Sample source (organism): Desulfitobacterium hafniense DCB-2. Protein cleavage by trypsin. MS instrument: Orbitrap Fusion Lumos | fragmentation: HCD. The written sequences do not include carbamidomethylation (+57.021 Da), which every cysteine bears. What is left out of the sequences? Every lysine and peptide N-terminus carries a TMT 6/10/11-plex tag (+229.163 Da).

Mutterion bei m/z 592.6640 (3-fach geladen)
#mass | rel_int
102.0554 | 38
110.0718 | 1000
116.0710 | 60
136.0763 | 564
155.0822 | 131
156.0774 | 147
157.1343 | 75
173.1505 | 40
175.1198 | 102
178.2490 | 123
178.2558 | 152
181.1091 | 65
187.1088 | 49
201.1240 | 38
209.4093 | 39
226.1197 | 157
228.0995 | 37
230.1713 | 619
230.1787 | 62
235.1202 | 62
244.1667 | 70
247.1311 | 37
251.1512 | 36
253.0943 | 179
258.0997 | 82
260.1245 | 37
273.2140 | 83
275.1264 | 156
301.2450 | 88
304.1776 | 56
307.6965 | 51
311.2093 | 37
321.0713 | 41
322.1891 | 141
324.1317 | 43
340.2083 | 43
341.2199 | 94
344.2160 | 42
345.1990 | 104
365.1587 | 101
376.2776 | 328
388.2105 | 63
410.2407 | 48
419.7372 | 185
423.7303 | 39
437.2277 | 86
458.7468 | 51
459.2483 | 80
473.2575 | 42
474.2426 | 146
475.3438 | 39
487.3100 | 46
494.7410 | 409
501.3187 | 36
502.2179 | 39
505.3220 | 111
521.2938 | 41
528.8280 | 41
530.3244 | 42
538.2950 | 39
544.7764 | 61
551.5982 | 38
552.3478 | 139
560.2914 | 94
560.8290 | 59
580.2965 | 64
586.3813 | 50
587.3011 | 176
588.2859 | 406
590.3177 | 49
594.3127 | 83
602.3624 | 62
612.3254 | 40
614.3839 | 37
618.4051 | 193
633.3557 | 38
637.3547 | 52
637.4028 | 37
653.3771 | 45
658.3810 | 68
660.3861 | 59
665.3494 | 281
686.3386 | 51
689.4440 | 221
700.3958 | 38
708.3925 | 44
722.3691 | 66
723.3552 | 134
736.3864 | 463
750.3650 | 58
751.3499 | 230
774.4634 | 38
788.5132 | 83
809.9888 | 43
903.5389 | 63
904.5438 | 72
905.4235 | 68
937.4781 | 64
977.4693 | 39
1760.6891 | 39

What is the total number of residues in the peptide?
Residues: 12.

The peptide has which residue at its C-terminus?
The residue is lysine (K).

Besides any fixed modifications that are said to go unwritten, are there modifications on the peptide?
No, none.

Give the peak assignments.
376.2776 = y1, 505.3220 = y2, 618.4051 = y3, 689.4440 = y4, 788.5132 = y5, 903.5389 = y6, 344.2160 = b1, 594.3127 = b3, 665.3494 = b4, 736.3864 = b5, 437.2277 = b6 2+, 494.7410 = b7 2+, 487.3100 = y2-H2O, 637.3547 = a4, 708.3925 = a5, 324.1317 = internal-AHD, 102.0554 = imm(E), 110.0718 = imm(H), 136.0763 = imm(Y), 230.1713 = whole tag, 904.5438 = y6 isotope

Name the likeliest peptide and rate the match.
NYSAAHDVALEK
Chance of being right: 0.99
Close rivals: none

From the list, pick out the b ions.
b1, b3, b4, b5, b6 and b7.